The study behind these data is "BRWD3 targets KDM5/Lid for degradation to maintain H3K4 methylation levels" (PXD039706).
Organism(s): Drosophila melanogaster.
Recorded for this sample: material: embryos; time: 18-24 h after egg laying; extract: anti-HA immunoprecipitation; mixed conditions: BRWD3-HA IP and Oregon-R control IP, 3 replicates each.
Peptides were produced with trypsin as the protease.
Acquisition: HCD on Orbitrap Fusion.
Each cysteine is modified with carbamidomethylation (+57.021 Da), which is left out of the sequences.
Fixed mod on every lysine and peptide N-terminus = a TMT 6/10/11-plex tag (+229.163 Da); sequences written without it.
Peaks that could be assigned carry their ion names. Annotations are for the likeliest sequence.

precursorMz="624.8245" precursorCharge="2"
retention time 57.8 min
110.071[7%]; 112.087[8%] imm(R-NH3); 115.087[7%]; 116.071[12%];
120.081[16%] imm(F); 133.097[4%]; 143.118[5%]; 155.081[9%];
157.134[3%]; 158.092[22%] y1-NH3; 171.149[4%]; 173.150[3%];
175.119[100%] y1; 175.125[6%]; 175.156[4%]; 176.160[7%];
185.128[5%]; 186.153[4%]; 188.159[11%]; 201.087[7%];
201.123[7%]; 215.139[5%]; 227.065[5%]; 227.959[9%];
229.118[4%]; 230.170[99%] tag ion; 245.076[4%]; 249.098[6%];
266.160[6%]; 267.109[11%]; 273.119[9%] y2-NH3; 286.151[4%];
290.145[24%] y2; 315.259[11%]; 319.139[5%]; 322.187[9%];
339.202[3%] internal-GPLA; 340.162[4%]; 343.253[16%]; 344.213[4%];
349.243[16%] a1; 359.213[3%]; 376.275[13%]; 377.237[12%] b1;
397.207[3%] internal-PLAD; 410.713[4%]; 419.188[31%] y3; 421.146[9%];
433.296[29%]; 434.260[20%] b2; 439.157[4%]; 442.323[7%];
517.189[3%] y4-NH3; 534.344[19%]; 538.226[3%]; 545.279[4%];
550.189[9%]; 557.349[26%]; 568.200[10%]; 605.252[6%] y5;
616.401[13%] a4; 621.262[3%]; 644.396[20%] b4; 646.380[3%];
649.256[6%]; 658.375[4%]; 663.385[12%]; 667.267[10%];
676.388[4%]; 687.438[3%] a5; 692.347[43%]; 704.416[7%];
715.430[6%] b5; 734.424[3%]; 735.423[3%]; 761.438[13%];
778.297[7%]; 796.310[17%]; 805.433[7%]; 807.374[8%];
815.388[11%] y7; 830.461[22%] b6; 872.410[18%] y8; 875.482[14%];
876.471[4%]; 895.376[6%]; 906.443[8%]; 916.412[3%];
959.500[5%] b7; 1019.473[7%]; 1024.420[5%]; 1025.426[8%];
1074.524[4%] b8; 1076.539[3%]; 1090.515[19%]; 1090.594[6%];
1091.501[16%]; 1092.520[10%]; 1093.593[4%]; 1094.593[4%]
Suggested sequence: FGPLADEDR
How sure: firm, 99%
Theoretical neutral mass: 1247.6349 Da
Error: -0.4 ppm
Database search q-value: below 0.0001
From protein: NADH dehydrogenase [ubiquinone] flavoprotein 1, mitochondrial (ND-51, Q9VMI3)
Protein positions: 47-55
Order not fixed by the main ion series: P3-L4